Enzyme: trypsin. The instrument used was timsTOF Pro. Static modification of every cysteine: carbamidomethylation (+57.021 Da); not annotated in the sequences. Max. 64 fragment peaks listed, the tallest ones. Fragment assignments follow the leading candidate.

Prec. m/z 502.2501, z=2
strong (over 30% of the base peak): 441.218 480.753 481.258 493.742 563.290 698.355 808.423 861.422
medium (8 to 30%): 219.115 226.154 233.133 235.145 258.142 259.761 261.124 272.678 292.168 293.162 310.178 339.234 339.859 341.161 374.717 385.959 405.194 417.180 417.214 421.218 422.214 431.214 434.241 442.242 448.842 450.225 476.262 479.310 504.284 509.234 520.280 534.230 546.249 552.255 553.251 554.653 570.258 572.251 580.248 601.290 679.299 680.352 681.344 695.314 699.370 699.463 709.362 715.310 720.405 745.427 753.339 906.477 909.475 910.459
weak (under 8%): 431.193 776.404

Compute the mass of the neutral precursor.
1002.486 Da, which is the difference m/z − 1.00728 multiplied by 2.

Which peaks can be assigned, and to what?
310.178 (y2+ +YK) | 441.218 (y3+ +M) | 570.258 (y4+ +E) | 698.355 (y5+ +K) | 861.422 (y6+ +Y) | 431.214 (y6++) | 434.241 (b3+ +(+43.01)-VYK) | 563.290 (b4+ +E) | 292.168 (y2-H2O+) | 552.255 (y4-H2O+) | 680.352 (y5-H2O+) | 417.214 (b3-NH3+) | 493.742 (prec-NH3++)

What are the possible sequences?
(+43.01)-VYKEMYK, fairly high, 90%

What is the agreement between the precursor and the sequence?
The computed m/z is 502.2495; the error is therefore +1.2 ppm.

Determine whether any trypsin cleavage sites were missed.
1: after K3.